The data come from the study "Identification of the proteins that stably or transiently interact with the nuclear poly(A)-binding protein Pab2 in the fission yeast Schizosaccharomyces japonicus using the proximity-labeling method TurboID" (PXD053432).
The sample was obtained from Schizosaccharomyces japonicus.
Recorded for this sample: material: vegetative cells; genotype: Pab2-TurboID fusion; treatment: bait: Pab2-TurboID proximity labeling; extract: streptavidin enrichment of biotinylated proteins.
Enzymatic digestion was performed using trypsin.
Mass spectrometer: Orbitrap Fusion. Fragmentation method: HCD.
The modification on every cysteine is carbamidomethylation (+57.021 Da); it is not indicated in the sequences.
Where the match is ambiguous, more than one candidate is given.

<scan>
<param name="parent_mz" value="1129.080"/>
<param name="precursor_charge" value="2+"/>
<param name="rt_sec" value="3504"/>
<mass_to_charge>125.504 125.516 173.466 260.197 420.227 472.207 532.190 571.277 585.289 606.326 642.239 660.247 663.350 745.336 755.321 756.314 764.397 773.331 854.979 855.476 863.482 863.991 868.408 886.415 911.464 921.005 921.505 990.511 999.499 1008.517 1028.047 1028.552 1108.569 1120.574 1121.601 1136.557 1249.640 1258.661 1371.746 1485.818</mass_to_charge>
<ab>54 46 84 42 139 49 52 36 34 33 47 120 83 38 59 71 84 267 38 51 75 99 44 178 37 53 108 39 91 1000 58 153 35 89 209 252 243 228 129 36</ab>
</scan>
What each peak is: {"260.20": "y2", "420.23": "y3", "472.21": "int. DDQL", "532.19": "b5", "606.33": "y5", "642.24": "b6-H2O", "660.25": "b6", "663.35": "y6", "745.34": "a7", "755.32": "b7-H2O", "764.40": "y7", "773.33": "b7", "854.98": "y15-NH3++", "855.48": "y15-NH3++ isotope", "863.48": "y15++", "863.99": "y15++ isotope", "868.41": "b8-H2O", "886.42": "b8", "911.46": "y8", "921.01": "y16++", "921.51": "y16++ isotope", "990.51": "y9-H2O", "999.50": "b9", "1008.52": "y9", "1028.05": "y18++", "1108.57": "a10", "1120.57": "p-NH3++", "1121.60": "y10", "1136.56": "b10", "1249.64": "b11", "1258.66": "y11", "1371.75": "y12"}
Proposed peptides:
1) SDVDDQLIIHIPFTGSVCLK 99%
Mods: only the fixed ones | Molecular formula: C100H161N25O32S | Calculated monoisotopic mass: 2256.1460 Da | Share of listed intensity explained: 89% | Protein: Proteasome interacting protein (txc1, B6K5L4) | Protein's organism: Schizosaccharomyces japonicus | Neutral mass: 2256.145 Da